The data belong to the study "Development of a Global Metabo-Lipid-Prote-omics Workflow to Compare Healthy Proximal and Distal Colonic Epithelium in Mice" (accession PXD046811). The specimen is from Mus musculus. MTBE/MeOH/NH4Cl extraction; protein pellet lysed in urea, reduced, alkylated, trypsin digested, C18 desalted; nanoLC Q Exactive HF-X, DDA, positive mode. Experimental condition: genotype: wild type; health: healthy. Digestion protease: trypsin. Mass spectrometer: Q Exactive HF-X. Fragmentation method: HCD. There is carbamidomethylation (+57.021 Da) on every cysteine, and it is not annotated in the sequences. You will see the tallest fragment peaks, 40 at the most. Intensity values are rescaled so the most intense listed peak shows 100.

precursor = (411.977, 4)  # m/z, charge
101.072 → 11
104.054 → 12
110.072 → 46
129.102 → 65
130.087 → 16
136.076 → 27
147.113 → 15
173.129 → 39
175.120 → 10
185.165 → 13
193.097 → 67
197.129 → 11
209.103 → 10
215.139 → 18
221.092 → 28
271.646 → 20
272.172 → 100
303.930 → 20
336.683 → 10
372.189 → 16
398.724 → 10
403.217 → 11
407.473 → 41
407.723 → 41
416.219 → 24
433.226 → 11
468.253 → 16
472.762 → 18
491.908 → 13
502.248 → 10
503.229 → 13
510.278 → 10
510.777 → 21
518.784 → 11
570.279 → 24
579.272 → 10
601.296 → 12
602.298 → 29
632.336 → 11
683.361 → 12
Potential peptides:
#1 ELHAHLLAQDKQNK (prob. 90%)
PTMs: none | Molecular formula: C71H117N23O22 | Calculated mass: 1643.8744 Da | Intensity explained: 42% | Cleavages seen: 5 of 13 | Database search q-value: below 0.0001 | Protein: Carnitine O-palmitoyltransferase 2, mitochondrial (Cpt2, P52825) | Position in protein: 94-107 | Protein's organism: Mus musculus | Order not shown by the fragments: E1-L2, H3-L6, A8-Q9, D10-N13
Interpreted peaks:
- imm(Q), 101.072
- imm(H), 110.072
- y1-H2O, 129.102
- y1-NH3, 130.087
- y1, 147.113
- a2, 215.139
- y3-NH3, 372.189
- b7-H2O²⁺, 398.724
- precursor-H2O⁴⁺, 407.473
- precursor-NH3⁴⁺, 407.723
- y7²⁺, 416.219
- y12³⁺, 468.253
- y8²⁺, 472.762
- b5-H2O, 570.279
- y5, 632.336
- b6-H2O, 683.361